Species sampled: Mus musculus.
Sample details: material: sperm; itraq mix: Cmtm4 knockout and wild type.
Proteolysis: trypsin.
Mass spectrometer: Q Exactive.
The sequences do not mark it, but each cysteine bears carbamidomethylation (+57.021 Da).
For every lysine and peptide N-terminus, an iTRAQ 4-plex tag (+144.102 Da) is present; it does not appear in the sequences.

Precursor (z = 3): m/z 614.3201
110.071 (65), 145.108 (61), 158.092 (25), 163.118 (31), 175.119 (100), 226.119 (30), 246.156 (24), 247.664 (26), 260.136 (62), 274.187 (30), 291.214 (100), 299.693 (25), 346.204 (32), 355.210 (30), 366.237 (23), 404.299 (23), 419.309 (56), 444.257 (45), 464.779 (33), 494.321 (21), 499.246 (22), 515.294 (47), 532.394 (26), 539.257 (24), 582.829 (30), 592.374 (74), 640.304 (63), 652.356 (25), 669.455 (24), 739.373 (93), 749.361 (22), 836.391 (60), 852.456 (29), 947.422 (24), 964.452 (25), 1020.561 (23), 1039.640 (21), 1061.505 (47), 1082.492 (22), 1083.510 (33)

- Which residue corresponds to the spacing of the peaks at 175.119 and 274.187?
  The gap amounts to 99.068; the matching residue is valine (V) at residue mass 99.068.

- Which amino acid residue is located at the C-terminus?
  Arginine, written R.

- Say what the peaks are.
  y1 at 175.119 | y2 at 274.187 | y6 at 749.361 | y7 at 836.391 | y8 at 964.452 | y9 at 1061.505 | b3 at 494.321 | b3++ at 247.664 | b5++ at 355.210 | y1-NH3 at 158.092 | y8-NH3 at 947.422 | b5-H2O++ at 346.204 | imm H at 110.071 | tag ion at 145.108

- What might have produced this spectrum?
  VLHSQAPQSSMQEVR
Match confidence: very strong

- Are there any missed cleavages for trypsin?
  None were missed.

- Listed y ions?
  y1, y2, y6, y7, y8 and y9.